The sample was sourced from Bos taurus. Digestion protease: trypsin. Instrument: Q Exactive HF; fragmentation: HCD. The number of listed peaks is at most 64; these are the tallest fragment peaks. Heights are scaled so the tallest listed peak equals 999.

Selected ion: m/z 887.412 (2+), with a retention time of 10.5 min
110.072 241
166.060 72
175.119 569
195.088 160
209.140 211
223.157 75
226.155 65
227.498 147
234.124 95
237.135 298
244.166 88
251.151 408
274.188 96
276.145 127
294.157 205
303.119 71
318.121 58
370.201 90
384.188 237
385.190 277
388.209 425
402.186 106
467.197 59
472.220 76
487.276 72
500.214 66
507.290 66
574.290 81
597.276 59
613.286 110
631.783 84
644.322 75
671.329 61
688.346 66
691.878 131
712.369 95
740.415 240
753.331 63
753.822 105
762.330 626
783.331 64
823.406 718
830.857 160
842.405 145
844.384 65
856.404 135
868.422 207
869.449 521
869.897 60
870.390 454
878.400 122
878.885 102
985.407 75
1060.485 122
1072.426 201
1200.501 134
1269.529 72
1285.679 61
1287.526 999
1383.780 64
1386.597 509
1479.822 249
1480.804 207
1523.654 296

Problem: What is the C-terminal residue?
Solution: R = arginine.

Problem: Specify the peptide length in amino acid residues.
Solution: Residue count: 15.

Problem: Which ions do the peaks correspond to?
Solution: 110.07 H immonium; 175.12 y1; 209.14 internal HV-CO; 223.16 a2; 237.14 internal HV; 251.15 b2; 318.12 y2-NH3; 370.20 b3-H2O; 388.21 b3; 487.28 b4; 597.28 y4; 753.33 y13-H2O++; 753.82 y13-NH3++; 762.33 y13++; 830.86 y14++; 870.39 y7; 878.40 precursor-H2O++; 878.89 precursor-NH3++; 985.41 y8; 1072.43 y9; 1200.50 y10; 1269.53 y11-H2O; 1287.53 y11; 1386.60 y12; 1523.65 y13

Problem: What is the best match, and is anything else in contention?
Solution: LHHVSQSDSGEYVC(+57.02)R (prob. 0.90)